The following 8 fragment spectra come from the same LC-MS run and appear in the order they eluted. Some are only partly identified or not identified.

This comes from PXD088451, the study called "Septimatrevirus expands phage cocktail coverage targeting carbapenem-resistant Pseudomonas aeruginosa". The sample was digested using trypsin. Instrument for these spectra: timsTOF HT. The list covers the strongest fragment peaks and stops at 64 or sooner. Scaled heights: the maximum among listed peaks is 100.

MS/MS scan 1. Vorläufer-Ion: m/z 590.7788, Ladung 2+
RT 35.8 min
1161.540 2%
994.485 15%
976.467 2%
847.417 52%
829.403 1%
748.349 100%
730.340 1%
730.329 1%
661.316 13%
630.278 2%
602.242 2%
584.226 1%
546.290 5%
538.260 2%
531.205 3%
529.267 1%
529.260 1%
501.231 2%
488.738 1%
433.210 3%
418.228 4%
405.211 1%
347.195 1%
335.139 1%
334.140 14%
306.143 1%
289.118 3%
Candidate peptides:
1) DAFVSDQAEAK (0.99)
Identified fragments: y3 +EAK = 347.195; y4 +A = 418.228; y5 +Q = 546.290; y6 +D = 661.316; y7 +S = 748.349; y8 +V = 847.417; y9 +F = 994.485; b3 +DAF = 334.140; b4 +V = 433.210; y5-NH3 = 529.260; y7-H2O = 730.340; y8-H2O = 829.403; y9-H2O = 976.467; y9-H2O²⁺ = 488.738; a3 = 306.143; a4 = 405.211

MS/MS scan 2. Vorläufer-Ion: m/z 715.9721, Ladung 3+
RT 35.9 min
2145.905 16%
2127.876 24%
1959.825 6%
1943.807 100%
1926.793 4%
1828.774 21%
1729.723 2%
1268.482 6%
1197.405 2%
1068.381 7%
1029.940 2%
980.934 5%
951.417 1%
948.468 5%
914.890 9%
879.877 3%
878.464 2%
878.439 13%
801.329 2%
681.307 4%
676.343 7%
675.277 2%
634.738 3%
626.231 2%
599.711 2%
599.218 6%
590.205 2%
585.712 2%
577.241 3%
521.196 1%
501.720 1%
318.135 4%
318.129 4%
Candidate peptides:
1) ADDEEDHGQAEAPVHQVDPS (0.90)
Identified fragments: y3 +DPS = 318.129; y8 = 878.439; y18 = 1959.825; b10 = 1068.381; b11²⁺ +E = 599.218; b12 +A = 1268.482; b12²⁺ = 634.738; b15²⁺ +PVH = 801.329; b16 +Q = 1729.723; b17 +V = 1828.774; b17²⁺ = 914.890; b18 +D = 1943.807; b12-NH3²⁺ = 626.231; b18-NH3 = 1926.793; parent = 2145.905; int PVHQVD = 676.343

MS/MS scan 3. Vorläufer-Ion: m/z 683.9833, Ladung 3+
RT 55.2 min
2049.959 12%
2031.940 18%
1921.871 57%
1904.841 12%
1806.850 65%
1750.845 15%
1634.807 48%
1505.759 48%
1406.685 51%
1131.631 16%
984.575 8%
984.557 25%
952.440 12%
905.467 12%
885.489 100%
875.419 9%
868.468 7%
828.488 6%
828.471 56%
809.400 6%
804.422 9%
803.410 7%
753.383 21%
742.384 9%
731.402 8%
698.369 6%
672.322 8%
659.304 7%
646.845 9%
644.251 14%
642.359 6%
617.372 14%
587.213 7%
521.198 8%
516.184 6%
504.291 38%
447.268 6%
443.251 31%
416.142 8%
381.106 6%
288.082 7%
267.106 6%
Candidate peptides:
1) GADGDEVDC[+57.0215]FVGPNLGSK[+57.0215]R (0.70)
Identified fragments: y3 +SK[+57.0215]R = 447.268; y4 +G = 504.291; y5 +L = 617.372; y7 +PN = 828.471; y8 +G = 885.489; y8²⁺ = 443.251; y9 +V = 984.557; y10 +F = 1131.631; y12 +DC[+57.0215] = 1406.685; y13 +V = 1505.759; y13²⁺ = 753.383; y14 +E = 1634.807; y15²⁺ +D = 875.419; y16 +G = 1806.850; y17 +D = 1921.871; b5 = 416.142; b7 +EV = 644.251; y8-NH3 = 868.468; y14-NH3²⁺ = 809.400; y17-NH3 = 1904.841; y17-H2O²⁺ = 952.440; int DGD = 288.082

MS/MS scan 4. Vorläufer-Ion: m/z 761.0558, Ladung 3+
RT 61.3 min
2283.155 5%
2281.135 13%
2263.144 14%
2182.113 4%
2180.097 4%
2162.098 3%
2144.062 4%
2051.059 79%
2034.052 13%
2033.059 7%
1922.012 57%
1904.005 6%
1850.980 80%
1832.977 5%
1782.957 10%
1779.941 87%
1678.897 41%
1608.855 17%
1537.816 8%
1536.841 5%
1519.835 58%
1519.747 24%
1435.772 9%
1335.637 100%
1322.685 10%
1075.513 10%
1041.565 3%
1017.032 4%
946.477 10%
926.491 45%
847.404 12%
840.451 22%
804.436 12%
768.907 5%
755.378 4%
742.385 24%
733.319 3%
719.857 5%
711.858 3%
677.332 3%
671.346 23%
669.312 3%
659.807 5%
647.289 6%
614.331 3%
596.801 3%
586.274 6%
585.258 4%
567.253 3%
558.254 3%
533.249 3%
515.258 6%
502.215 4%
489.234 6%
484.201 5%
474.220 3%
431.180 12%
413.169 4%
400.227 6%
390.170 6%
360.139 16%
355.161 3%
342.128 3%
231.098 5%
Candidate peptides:
1) TEEAATAATLH[+57.0215]SLSVAGVDQPR (0.75)
Identified fragments: y3 +QPR = 400.227; y4 +D = 515.258; y5 +V = 614.331; y6 +G = 671.346; y7 +A = 742.385; y10 +LSV = 1041.565; y12 +H[+57.0215]S = 1322.685; y13 +L = 1435.772; y14 +T = 1536.841; y14²⁺ = 768.907; y15²⁺ +A = 804.436; y16 +A = 1678.897; y17 +T = 1779.941; y18 +A = 1850.980; y19 +A = 1922.012; y20 +E = 2051.059; y21 +E = 2180.097; b2 +TE = 231.098; b3 +E = 360.139; b4 +A = 431.180; b5 +A = 502.215; b13²⁺ = 677.332; y18-H2O = 1832.977; y19-H2O = 1904.005; y20-H2O = 2033.059; y20-NH3 = 2034.052; y20-H2O²⁺ = 1017.032; y21-H2O = 2162.098; b3-H2O = 342.128; b4-H2O = 413.169; b5-H2O = 484.201; b6-H2O = 585.258; b13-H2O = 1335.637; b14-H2O²⁺ = 711.858; a5 = 474.220; parent-NH3³⁺ = 755.378; parent = 2281.135

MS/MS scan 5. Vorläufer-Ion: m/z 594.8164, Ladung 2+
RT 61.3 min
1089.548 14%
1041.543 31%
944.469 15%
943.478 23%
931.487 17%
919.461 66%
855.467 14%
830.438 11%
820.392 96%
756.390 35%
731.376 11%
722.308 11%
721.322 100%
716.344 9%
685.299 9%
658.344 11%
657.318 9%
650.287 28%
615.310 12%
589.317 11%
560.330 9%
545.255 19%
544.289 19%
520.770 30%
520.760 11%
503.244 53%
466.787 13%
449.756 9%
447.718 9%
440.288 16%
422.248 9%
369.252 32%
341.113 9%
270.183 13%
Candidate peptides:
1) VGLVVAM[+15.9949]PDGSK (0.99)
Identified fragments: y5 = 503.244; y6 +M[+15.9949] = 650.287; y7 +A = 721.322; y8 +V = 820.392; y9 +V = 919.461; b3 +VGL = 270.183; b4 +V = 369.252; y8-CH4SO = 756.390; y9-CH4SO = 855.467

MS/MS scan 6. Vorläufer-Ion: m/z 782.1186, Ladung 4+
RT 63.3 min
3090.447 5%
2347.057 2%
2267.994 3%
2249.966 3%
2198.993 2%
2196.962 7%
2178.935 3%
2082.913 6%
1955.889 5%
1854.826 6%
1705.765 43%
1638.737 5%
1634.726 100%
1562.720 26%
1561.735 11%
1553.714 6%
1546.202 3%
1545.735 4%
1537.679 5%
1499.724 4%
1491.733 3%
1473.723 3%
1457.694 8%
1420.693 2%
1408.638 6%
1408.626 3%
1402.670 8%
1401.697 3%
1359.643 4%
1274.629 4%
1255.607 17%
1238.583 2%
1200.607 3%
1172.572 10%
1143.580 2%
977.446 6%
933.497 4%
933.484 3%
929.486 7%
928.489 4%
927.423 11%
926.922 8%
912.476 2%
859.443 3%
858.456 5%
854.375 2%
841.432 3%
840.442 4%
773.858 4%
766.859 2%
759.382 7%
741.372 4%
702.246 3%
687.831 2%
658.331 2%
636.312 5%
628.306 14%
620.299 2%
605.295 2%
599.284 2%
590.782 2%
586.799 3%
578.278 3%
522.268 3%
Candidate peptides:
1) QK[+57.0215]AAAMTVANETFAPEGGDMDIRPYDGGR (0.20)
2) [+57.0215]-QKAAAMTVANETFAPEGGDMDIRPYDGGR (0.15)
Positional isomers that this scan does not fully resolve.
Identified fragments for the first candidate: y8 = 933.484; y13 = 1408.626; y14 +E = 1537.679; y15 +P = 1634.726; y16 +A = 1705.765; y17²⁺ +F = 926.922; y18²⁺ +T = 977.446; y19 +E = 2082.913; y20 +N = 2196.962; y21 +A = 2267.994; b6 = 658.331; b7 +T = 759.382; b8 +V = 858.456; b9 +A = 929.486; b10²⁺ +N = 522.268; b11 +E = 1172.572; b11²⁺ = 586.799; b13 +TF = 1420.693; b14 +A = 1491.733; y20-H2O = 2178.935; y21-H2O = 2249.966; b7-H2O = 741.372; b8-H2O = 840.442; b8-NH3 = 841.432; b9-NH3 = 912.476; b11-NH3²⁺ = 578.278; b12-H2O = 1255.607; b12-H2O²⁺ = 628.306; b13-H2O = 1402.670; b14-H2O = 1473.723; y17²⁺ isotope = 927.423

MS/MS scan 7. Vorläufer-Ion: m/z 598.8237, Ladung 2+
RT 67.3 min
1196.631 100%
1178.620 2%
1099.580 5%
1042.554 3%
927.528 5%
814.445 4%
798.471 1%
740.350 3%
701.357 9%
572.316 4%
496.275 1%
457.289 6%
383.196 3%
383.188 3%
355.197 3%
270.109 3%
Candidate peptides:
1) PGDLIEDGPKR (0.99)
Identified fragments: y4 = 457.289; y5 +D = 572.316; y6 +E = 701.357; y7 +I = 814.445; y8 +L = 927.528; y9 +D = 1042.554; y10 +G = 1099.580; b3 +PGD = 270.109; b4 +L = 383.196; b5 +I = 496.275; b7 +ED = 740.350; a4 = 355.197; parent = 1196.631

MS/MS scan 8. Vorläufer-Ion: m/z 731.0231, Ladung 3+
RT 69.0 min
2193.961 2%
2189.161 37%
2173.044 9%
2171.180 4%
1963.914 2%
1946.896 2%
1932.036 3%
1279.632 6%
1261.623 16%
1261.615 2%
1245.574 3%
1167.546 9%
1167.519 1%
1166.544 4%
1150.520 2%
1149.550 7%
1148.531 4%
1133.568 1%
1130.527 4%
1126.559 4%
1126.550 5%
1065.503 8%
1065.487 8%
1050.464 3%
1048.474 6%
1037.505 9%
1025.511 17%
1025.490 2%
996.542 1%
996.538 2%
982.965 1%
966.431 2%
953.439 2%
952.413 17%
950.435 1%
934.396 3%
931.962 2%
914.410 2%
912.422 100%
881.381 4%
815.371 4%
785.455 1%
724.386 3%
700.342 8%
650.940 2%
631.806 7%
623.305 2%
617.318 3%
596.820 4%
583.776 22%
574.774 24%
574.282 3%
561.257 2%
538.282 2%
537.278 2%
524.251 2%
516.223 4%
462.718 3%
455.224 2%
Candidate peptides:
1) VQTEHN[+0.9840]GNALTLPDYFTNR (0.70)
2) VQTEHNGN[+0.9840]ALTLPDYFTNR (0.20)
Positional isomers that this scan does not fully resolve.
Identified fragments for the first candidate: y4 = 537.278; y5 +Y = 700.342; y6 +D = 815.371; y7 +P = 912.422; y8 +L = 1025.511; y9 +T = 1126.550; y17 = 1963.914; b8 = 881.381; b9 +A = 952.413; b10 +L = 1065.503; b11 +T = 1166.544; b11²⁺ = 583.776; b12 +L = 1279.632; y17-NH3 = 1946.896; b9-H2O = 934.396; b10-NH3 = 1048.474; b10-H2O²⁺ = 524.251; b11-H2O = 1148.531; b11-H2O²⁺ = 574.774; b12-H2O = 1261.615; b12-NH3²⁺ = 631.806; a10 = 1037.505